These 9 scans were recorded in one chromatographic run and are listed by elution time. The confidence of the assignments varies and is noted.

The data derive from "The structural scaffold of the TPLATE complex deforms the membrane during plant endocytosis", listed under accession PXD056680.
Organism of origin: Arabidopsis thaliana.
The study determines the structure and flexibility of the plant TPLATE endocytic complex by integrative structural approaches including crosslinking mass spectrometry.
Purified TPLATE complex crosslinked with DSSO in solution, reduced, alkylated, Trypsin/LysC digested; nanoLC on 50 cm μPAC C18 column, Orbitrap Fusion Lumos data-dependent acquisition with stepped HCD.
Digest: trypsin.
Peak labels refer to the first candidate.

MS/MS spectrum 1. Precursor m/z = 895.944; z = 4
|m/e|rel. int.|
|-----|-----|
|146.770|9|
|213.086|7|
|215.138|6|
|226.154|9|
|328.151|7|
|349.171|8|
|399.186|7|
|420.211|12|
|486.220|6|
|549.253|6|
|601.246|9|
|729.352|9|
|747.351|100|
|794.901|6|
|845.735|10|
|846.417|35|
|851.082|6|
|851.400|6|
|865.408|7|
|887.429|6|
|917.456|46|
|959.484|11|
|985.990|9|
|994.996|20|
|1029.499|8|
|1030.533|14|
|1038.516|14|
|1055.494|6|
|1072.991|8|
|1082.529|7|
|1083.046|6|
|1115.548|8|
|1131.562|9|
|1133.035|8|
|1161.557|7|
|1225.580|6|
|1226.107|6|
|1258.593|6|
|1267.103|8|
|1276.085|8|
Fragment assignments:
| m/z | ion |
|---|---|
| 747.351 | y7 |
| 917.456 | y9 |
| 846.417 | y8 |
| 994.996 | b18^2+ |
| 1038.516 | b19^2+ |
| 1030.533 | y10 |
| 420.211 | y4 |
| 959.484 | b17^2+ |
| 985.990 | b18-H2O^2+ |
| 729.352 | y7-H2O |
| 226.154 | int(KP) |
| 601.246 | int(PTEASD) |
| 1267.103 | b24-H2O^2+ |
| 349.171 | y3 |
| 1029.499 | b19-H2O^2+ |
| 399.186 | int(PTEA) |
| 328.151 | int(PTE) |
| 794.901 | b13^2+ |
| 549.253 | y5 |
| 486.220 | int(PTEAS) |
| 851.082 | b24^3+ |
| 1225.580 | b23^2+ |
| 215.138 | int(TL) |
Peptide: EWKPKPVVNH[Carbamidomethyl]NTTQGSGASSTGETLAVPTEASDK, 15%; alternatively [Carbamidomethyl]-EWKPKPVVNHNTTQGSGASSTGETLAVPTEASDK, 15%

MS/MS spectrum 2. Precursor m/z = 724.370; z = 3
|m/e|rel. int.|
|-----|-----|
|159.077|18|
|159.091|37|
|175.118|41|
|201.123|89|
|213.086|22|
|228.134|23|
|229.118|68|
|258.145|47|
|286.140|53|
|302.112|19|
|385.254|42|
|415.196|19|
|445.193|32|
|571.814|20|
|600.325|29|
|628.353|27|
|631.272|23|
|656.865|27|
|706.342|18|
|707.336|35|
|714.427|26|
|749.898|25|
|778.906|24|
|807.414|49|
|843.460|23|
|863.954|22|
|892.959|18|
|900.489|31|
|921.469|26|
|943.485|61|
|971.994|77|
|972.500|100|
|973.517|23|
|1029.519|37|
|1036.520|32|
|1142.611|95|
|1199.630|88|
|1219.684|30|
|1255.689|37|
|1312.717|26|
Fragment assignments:
| m/z | ion |
|---|---|
| 972.500 | y16^2+ isotope |
| 1142.611 | y9 |
| 201.123 | a2 |
| 1199.630 | y10 |
| 971.994 | y16^2+ |
| 229.118 | b2 |
| 807.414 | y13^2+ |
| 385.254 | y3 |
| 175.118 | y1 |
| 1029.519 | y8 |
| 159.091 | Imm-W |
| 1036.520 | y17^2+ |
| 445.193 | b4 |
| 900.489 | y7 |
| 600.325 | y10^2+ |
| 656.865 | y11^2+ |
| 1312.717 | y11 |
| 714.427 | y6 |
| 921.469 | y15^2+ |
| 749.898 | y12^2+ |
| 863.954 | y14^2+ |
| 571.814 | y9^2+ |
| 415.196 | int(IDW) |
| 302.112 | int(DW) |
Peptide: VETDIDWLGIEE[Carbamidomethyl]SNKPIR, 45%; alternatively VETDIDWLGIE[Carbamidomethyl]ESNKPIR, 30%

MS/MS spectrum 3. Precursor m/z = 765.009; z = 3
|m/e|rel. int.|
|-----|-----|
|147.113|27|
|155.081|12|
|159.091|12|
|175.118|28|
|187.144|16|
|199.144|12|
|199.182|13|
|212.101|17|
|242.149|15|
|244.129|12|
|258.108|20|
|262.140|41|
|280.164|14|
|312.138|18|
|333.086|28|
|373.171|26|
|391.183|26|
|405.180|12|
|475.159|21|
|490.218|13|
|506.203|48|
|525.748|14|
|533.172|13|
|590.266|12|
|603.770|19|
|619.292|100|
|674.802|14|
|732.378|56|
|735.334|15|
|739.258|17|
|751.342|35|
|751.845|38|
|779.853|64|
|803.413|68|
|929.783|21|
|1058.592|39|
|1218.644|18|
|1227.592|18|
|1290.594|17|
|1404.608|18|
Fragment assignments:
| m/z | ion |
|---|---|
| 619.292 | y5 |
| 803.413 | y7 |
| 779.853 | y14^2+ |
| 732.378 | y6 |
| 506.203 | y4 |
| 262.140 | y2 |
| 751.845 | y13^2+ isotope |
| 751.342 | y13^2+ |
| 333.086 | b3 |
| 147.113 | y1 |
| 391.183 | y3 |
| 373.171 | y3-H2O |
| 475.159 | b5 |
| 258.108 | int(DAA) |
| 212.101 | int(PN) |
| 1290.594 | y11 |
| 155.081 | int(GP) |
| 244.129 | y2-H2O |
Peptide: GC[Carbamidomethyl]DAAFIGPND[Dehydrated]DQFAILDEDK, 45%; alternatively GC[Carbamidomethyl]DAAFIGPNDD[Dehydrated]QFAILDEDK, 45%

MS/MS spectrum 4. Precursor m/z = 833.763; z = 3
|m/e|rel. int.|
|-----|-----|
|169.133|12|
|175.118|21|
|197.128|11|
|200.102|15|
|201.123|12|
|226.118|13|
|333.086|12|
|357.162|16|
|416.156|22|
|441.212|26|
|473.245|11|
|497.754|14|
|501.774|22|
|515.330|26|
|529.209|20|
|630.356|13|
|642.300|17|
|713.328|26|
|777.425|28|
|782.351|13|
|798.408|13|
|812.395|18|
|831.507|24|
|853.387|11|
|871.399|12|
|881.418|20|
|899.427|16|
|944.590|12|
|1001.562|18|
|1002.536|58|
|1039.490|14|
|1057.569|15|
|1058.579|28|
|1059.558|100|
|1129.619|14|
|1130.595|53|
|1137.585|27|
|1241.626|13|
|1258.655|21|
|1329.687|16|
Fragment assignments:
| m/z | ion |
|---|---|
| 1059.558 | y9 |
| 1002.536 | y8 |
| 1130.595 | y10 |
| 777.425 | y6 |
| 515.330 | y4 |
| 501.774 | y8^2+ |
| 175.118 | y1 |
| 1258.655 | y11 |
| 529.209 | int(PVC[Carbamidomethyl]GD) |
| 1329.687 | y12 |
| 357.162 | int(PVC[Carbamidomethyl]) |
| 200.102 | int(AQ) |
| 1039.490 | b11-H2O |
| 1241.626 | b13 |
| 630.356 | y5 |
| 782.351 | b8-H2O |
| 226.118 | int(PQ) |
| 871.399 | b9 |
| 333.086 | int(C[Carbamidomethyl]GD) |
| 169.133 | int(PV-CO) |
| 201.123 | int(SL) |
| 853.387 | b9-H2O |
| 197.128 | int(PV) |
Peptide: SAPVC[Carbamidomethyl]GDLAVSLAQAGPQFN[Deamidated]QVLR, 90%

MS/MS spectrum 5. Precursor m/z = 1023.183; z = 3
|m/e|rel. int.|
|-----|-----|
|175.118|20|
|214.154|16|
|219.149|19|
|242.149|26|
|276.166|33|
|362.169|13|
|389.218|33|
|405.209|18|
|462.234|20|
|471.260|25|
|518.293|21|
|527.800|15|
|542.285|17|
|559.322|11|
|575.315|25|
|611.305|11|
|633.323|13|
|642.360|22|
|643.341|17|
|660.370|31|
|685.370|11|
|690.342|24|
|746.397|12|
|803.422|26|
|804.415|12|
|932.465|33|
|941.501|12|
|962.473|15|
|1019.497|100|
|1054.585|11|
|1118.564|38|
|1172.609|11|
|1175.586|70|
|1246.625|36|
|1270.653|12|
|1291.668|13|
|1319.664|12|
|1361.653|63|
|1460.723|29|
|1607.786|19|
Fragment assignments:
| m/z | ion |
|---|---|
| 1019.497 | y8 |
| 1175.586 | y10 |
| 1118.564 | y9 |
| 1246.625 | y11 |
| 276.166 | y2 |
| 389.218 | b3 |
| 932.465 | y7 |
| 660.370 | b6 |
| 803.422 | y6 |
| 242.149 | b2 |
| 471.260 | b4-NH3 |
| 690.342 | y5 |
| 642.360 | b6-H2O |
| 518.293 | y4 |
| 175.118 | y1 |
| 405.209 | y3 |
| 643.341 | b6-NH3 |
| 214.154 | a2 |
| 362.169 | int(FVD) |
| 941.501 | b9-H2O |
| 1054.585 | b10-H2O |
| 559.322 | b5 |
Peptide: QLFVATPTTIEC[Carbamidomethyl]VFVDAGVSEID[Carbamidomethyl]IETR, 35%; alternatively QLFVATPTTIEC[Carbamidomethyl]VFVDAGVSEIDIE[Carbamidomethyl]TR, 25%; alternatively QLFVATPTTIEC[Carbamidomethyl]VFVDAGVSE[Carbamidomethyl]IDIETR, 15%

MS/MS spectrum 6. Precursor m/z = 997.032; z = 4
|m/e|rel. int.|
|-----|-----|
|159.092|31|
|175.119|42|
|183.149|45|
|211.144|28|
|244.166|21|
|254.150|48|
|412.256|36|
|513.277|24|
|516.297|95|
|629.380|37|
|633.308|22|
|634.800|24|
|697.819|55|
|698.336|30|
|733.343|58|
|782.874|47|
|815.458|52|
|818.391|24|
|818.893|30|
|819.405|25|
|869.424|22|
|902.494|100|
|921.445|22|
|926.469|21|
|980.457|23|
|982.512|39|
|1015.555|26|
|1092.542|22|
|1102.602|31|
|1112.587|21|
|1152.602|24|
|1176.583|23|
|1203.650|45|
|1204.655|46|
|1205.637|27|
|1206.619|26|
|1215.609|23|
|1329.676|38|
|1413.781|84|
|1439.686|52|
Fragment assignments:
| m/z | ion |
|---|---|
| 902.494 | y7 |
| 516.297 | y4 |
| 1413.781 | y12 |
| 815.458 | y6 |
| 254.150 | b3-H2O |
| 1204.655 | y10 isotope |
| 1203.650 | y10 |
| 183.149 | int(PI-CO) |
| 175.119 | y1 |
| 982.512 | y35^4+ |
| 1329.676 | b12 |
| 629.380 | y5 |
| 159.092 | Imm-W |
| 1102.602 | y9 |
| 211.144 | int(PI) |
| 244.166 | a3 |
Peptide: GTLLAWDVSTERPNM[Oxidation]IGITQVGSQPITSISWLPMLR at M+1, 80%

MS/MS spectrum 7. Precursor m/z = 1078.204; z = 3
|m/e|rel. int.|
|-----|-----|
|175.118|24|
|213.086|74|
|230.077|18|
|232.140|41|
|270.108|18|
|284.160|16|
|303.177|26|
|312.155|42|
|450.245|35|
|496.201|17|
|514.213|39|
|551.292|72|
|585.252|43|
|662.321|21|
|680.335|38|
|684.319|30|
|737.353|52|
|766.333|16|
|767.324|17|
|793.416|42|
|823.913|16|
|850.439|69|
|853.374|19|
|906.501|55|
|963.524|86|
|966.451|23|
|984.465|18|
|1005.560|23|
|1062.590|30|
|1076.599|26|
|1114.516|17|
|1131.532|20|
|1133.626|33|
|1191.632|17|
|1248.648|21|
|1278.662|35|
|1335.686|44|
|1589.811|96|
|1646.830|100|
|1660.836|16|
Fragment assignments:
| m/z | ion |
|---|---|
| 1646.830 | y15 |
| 213.086 | int(PD) |
| 551.292 | y5 |
| 850.439 | y16-H2O^2+ |
| 906.501 | y8 |
| 1335.686 | y12 |
| 312.155 | int(PDV) |
| 793.416 | y7 |
| 232.140 | y2 |
| 680.335 | y6 |
| 450.245 | y4 |
| 1076.599 | y10 |
| 303.177 | y3 |
| 175.118 | y1 |
| 1005.560 | y9 |
| 966.451 | b10-H2O |
| 1248.648 | y11 |
| 662.321 | y6-H2O |
| 1131.532 | b11 |
| 853.374 | b9-H2O |
| 270.108 | b3-H2O |
| 984.465 | b10 |
| 767.324 | b8-NH3 |
| 766.333 | b8-H2O |
| 823.913 | y15^2+ |
Peptide: ASENGPDLSIFVGDLAPDVSD[Carbamidomethyl]AVLLETFAGR, 35%; alternatively ASENGPDLSIFVGDLAPDVSDAVLLE[Carbamidomethyl]TFAGR, 15%; alternatively ASENGPDLSIFVGDLAPD[Carbamidomethyl]VSDAVLLETFAGR, 10%

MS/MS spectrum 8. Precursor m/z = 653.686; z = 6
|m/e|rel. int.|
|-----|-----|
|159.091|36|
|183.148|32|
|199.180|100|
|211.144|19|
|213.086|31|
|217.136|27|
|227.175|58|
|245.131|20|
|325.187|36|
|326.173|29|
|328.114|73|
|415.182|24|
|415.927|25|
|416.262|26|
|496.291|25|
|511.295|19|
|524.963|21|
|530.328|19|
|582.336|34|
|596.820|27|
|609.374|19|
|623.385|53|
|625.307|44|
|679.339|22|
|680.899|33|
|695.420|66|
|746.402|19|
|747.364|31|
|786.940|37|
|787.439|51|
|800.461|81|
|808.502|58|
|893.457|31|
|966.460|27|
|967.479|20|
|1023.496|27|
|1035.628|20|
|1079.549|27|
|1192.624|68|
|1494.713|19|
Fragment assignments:
| m/z | ion |
|---|---|
| 199.180 | a2 |
| 328.114 | int(DDP) |
| 1192.624 | b10 |
| 695.420 | y6 |
| 808.502 | y7 |
| 227.175 | b2 |
| 623.385 | y11^2+ |
| 787.439 | y14^2+ isotope |
| 786.940 | y14^2+ |
| 159.091 | Imm-W |
| 325.187 | int(PLN) |
| 582.336 | y5 |
| 680.899 | y12^2+ |
| 183.148 | int(PL-CO) |
| 213.086 | int(DP) |
| 893.457 | y16-NH3^2+ |
| 326.173 | int(LDP) |
| 596.820 | b10^2+ |
| 416.262 | y11^3+ isotope |
| 415.927 | y11^3+ |
| 496.291 | b4-H2O |
| 415.182 | int(DLEG) |
| 524.963 | y14^3+ |
| 1035.628 | y9 |
| 211.144 | int(PL) |
| 511.295 | y4 |
| 609.374 | b5-H2O |
| 746.402 | b13^2+ |
Peptide: LIWTIAEHIDLEGLDPLLADDPDDPLNIIIANIHK at M+1, 90%

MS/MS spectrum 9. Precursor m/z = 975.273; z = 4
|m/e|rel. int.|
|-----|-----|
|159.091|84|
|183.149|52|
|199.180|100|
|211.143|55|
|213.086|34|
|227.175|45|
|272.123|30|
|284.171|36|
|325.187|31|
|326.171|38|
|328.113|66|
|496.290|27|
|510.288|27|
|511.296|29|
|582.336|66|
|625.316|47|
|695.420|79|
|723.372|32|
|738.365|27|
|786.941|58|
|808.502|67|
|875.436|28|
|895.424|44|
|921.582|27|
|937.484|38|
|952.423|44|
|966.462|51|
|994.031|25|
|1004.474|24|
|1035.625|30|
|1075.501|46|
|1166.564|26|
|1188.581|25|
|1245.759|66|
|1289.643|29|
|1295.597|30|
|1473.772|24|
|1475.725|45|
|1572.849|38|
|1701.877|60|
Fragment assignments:
| m/z | ion |
|---|---|
| 199.180 | a2 |
| 159.091 | Imm-W |
| 695.420 | y6 |
| 808.502 | y7 |
| 328.113 | int(DDP) |
| 1245.759 | y11 |
| 582.336 | y5 |
| 1701.877 | b15 |
| 786.941 | y14^2+ |
| 211.143 | int(PL) |
| 183.149 | int(PL-CO) |
| 625.316 | y17^3+ |
| 227.175 | b2 |
| 326.171 | int(LDP) |
| 1572.849 | y14 |
| 937.484 | y17^2+ |
| 284.171 | y2 |
| 213.086 | int(DP) |
| 325.187 | int(PLN) |
| 1035.625 | y9 |
| 511.296 | y4 |
| 510.288 | int(PLLAD) |
| 921.582 | y8 |
| 496.290 | b4-H2O |
| 994.031 | y18^2+ |
| 1473.772 | b13 |
Peptide: LIWTIAEHID[Dehydrated]LEGLDPLLADDPDDPLNIIIANIHK, 15%; alternatively LIWTIAE[Dehydrated]HIDLEGLDPLLADDPDDPLNIIIANIHK, 5%; alternatively LIWTIAEHIDLE[Dehydrated]GLDPLLADDPDDPLNIIIANIHK, 5%; alternatively LIWT[Dehydrated]IAEHIDLEGLDPLLADDPDDPLNIIIANIHK, 5%